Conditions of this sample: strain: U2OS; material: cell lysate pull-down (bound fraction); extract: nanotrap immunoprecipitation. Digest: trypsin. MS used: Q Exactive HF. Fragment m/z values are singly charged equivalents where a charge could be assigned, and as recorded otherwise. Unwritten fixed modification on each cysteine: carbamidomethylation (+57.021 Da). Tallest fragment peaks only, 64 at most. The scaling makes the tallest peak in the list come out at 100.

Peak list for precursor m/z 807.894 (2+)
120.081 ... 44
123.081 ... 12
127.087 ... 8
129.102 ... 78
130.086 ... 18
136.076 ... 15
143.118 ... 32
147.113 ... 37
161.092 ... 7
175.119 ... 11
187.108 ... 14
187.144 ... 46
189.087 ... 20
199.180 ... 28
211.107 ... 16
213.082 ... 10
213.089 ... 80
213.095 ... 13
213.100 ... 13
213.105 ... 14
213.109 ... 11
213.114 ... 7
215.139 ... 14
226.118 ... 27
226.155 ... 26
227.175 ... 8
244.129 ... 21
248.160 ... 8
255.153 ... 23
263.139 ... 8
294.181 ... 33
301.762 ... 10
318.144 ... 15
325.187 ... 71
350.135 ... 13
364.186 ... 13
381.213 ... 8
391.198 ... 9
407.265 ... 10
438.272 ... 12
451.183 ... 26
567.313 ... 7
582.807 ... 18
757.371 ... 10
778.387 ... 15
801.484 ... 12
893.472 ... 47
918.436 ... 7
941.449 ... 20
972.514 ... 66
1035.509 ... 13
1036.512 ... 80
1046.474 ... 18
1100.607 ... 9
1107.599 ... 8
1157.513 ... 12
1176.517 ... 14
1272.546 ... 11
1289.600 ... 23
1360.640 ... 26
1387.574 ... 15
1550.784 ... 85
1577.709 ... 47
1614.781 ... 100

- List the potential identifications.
  TSFDKPDQM(ox)AALFK
P(correct): 0.99

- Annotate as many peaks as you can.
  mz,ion
120.081,imm(F)
129.102,y1-18
130.086,y1-17
147.113,y1
161.092,a2
189.087,b2
294.181,y2
318.144,b3-18
350.135,int SFD
391.198,int FDK
407.265,y3
451.183,b4
582.807,y10^2
757.371,y13^2
972.514,y9-64
1036.512,y9
1100.607,y10-64
1614.781,prec

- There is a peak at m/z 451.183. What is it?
  m/z 451.183 represents b4, namely the first 4 residues (TSFD), charge 1+.

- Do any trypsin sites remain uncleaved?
  The peptide contains none.